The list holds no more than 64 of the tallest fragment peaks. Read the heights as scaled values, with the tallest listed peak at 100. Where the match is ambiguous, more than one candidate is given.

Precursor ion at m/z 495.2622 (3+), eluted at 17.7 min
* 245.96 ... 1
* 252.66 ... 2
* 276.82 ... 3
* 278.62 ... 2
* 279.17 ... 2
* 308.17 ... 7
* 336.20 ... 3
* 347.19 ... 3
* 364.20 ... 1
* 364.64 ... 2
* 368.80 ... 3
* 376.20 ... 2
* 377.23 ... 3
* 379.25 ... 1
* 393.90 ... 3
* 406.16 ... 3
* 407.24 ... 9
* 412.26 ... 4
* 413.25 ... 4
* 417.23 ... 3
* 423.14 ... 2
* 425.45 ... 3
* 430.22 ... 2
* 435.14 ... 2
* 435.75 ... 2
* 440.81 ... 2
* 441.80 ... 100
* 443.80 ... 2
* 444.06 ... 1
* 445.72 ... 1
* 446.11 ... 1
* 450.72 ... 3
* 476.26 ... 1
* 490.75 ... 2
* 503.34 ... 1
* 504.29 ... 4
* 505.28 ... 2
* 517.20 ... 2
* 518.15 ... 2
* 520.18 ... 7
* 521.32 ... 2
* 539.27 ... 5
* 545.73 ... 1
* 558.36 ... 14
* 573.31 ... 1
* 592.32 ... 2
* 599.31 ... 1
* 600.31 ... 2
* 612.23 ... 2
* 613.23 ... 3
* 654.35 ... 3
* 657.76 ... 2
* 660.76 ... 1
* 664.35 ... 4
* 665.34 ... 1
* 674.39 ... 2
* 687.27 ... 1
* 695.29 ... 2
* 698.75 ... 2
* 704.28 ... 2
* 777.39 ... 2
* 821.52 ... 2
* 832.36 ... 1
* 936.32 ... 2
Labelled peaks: b3 308.17 | a4 379.25 | b4 407.24 | y8²⁺ 490.75 | b5 504.29 | y9²⁺ 539.27 | y5 558.36
Peptide call: AHVVPC[Carbamidomethyl]FDPSKVK
Estimated probability: 90%
Elemental formula: C67H106N18O18S
Mass error: -0.4 ppm
Share of listed intensity explained: 16%
Backbone bonds with an ion: 4 of 12
Neutral mass: 1482.765 Da
Residues whose order the peaks leave open: A1-V3, C6-D8, P9-K13

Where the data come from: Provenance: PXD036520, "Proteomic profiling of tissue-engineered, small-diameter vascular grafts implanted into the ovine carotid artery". Derived from Ovis aries. Proteolysis: trypsin. Instrument = timsTOF Pro.